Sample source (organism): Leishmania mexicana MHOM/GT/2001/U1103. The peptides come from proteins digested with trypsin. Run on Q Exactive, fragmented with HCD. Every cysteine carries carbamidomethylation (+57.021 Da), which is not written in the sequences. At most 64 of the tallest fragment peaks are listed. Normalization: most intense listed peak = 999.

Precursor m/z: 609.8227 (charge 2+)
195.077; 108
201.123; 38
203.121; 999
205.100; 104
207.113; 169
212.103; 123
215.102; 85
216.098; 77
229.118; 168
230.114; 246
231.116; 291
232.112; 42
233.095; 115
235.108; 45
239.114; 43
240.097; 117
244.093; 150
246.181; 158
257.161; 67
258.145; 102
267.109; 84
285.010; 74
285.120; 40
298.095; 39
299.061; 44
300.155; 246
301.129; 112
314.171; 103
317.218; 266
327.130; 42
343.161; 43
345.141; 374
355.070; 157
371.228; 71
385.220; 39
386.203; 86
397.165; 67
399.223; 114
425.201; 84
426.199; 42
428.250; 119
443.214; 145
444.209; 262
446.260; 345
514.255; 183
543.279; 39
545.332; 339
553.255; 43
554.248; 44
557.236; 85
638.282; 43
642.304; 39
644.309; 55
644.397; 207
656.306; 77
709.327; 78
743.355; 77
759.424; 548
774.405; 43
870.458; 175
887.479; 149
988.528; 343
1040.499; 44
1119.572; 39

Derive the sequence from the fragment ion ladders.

Taking the precursor at m/z 609.8227 with its charge of 2+, we get a neutral mass of 1217.631 Da.

For the y series, read from the C-terminus and start from water plus a proton (19.018):
y2 246.181: +227.163 = a gap (could be K + V, in either order)
y3 317.218: +71.037 = A
y4 446.260: +129.042 = E
y5 545.332: +99.072 = V
y6 644.397: +99.065 = V
y7 759.424: +115.027 = D
y8 887.479: +128.055 = Q
y9 988.528: +101.049 = T
y10 1119.572: +131.044 = M
MH+ exceeds the last y ion by 99.07, corresponding to V

What the steps support is VMTQDVVEA[gap 227.163]; they leave the rest open.

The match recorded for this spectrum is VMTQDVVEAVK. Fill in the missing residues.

227.163: VK, 227.163 by calculation
Total: 1217.633 Da calculated, 1217.631 Da from the precursor.

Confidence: 99%
Explained peaks:
203.12  a2+
759.42  y7+
345.14  int. TQD
446.26  y4+
988.53  y9+
545.33  y5+
231.12  b2+
317.22  y3+
444.21  int. TQDV
230.11  int. TQ
300.16  int. VEA
644.40  y6+
870.46  y8-NH3+
229.12  int. VE
246.18  y2+
244.09  int. QD
887.48  y8+
443.21  int. DVVE
212.10  int. TQ-H2O
428.25  y4-H2O+
233.10  int. MT
399.22  int. VVEA
205.10  int. MT-CO
314.17  int. DVV
215.10  int. DV
557.24  b5-H2O+
656.31  b6-H2O+
216.10  int. QD-CO
343.16  int. QDV
327.13  int. TQD-H2O
1119.57  y10+
201.12  int. VE-CO